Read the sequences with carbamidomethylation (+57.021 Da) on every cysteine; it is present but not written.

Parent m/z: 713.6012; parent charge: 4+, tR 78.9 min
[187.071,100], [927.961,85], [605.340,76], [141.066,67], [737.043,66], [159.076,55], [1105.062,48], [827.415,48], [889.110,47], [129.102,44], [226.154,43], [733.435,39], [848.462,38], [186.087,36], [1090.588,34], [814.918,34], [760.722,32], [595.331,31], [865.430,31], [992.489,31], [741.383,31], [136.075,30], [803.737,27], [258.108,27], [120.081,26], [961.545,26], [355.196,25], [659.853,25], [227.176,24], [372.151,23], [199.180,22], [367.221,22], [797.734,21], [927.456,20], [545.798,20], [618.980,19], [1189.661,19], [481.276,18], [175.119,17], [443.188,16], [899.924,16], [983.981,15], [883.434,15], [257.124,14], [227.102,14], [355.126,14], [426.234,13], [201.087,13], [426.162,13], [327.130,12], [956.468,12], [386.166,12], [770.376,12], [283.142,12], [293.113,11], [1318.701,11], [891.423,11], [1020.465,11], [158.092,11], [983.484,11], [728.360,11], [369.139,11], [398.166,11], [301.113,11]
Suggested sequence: ADANAEAPKEPEFYEVELDKPYGLR (99%)
Mods: none
Chemical formula: C128H191N31O43
Monoisotopic mass: 2850.3712 Da
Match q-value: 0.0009
Protein match: Uncharacterized protein (AXG93_2278s1080, A0A176WG27)
Termini: one end was not made by the enzyme
Residues the ladder does not order: P8-K9, P11-E12, P21-L24
Peak assignments:
[187.071,100] <b2>, [927.961,85] <y15 2+>, [605.340,76] <y5>, [141.066,67] <?>, [737.043,66] <y18 3+>, [159.076,55] <a2>, [1105.062,48] <y18 2+>, [827.415,48] <y21 3+>, [889.110,47] <y23 3+>, [129.102,44] <?>, [226.154,43] <internal PK>, [733.435,39] <y6>, [848.462,38] <y7>, [186.087,36] <internal AN>, [1090.588,34] <y9>, [814.918,34] <y13 2+>, [760.722,32] <y19 3+>, [595.331,31] <y10 2+>, [865.430,31] <y22 3+>, [992.489,31] <y16 2+>, [741.383,31] <y12 2+>, [136.075,30] <immonium Y>, [803.737,27] <y20 3+>, [258.108,27] <b3>, [120.081,26] <immonium F>, [961.545,26] <y8>, [355.196,25] <internal PKE>, [659.853,25] <y11 2+>, [227.176,24] <?>, [372.151,23] <b4>, [199.180,22] <?>, [367.221,22] <y6 2+>, [797.734,21] <?>, [927.456,20] <y24 3+>, [545.798,20] <y9 2+>, [618.980,19] <y15 3+>, [1189.661,19] <y10>, [481.276,18] <y8 2+>, [175.119,17] <y1>, [443.188,16] <b5>, [899.924,16] <?>, [983.981,15] <y16-NH3 2+>, [883.434,15] <?>, [257.124,14] <internal ANA>, [227.102,14] <internal EP>, [355.126,14] <b4-NH3>, [426.234,13] <internal EAPK>, [201.087,13] <internal AE>, [426.162,13] <b5-NH3>, [327.130,12] <?>, [956.468,12] <?>, [386.166,12] <internal ANAE>, [770.376,12] <?>, [283.142,12] <?>, [293.113,11] <internal YE>, [1318.701,11] <y11>, [891.423,11] <?>, [1020.465,11] <?>, [158.092,11] <y1-NH3>, [983.484,11] <y16-H2O 2+>, [728.360,11] <internal PKEPEF>, [369.139,11] <?>, [398.166,11] <?>, [301.113,11] <internal DAN>

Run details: Sampled organism(s): Marchantia polymorpha. Sample details: run type: fraction series; material: thallus with rhizoids; pooled conditions: Tak-1, Tak-2, Mpfer-1, Mpmri-1; extract: strong cation exchange fractionation; fraction: SCX fraction 7. Digested with trypsin. Fragmentation: HCD; instrument: Q Exactive Plus.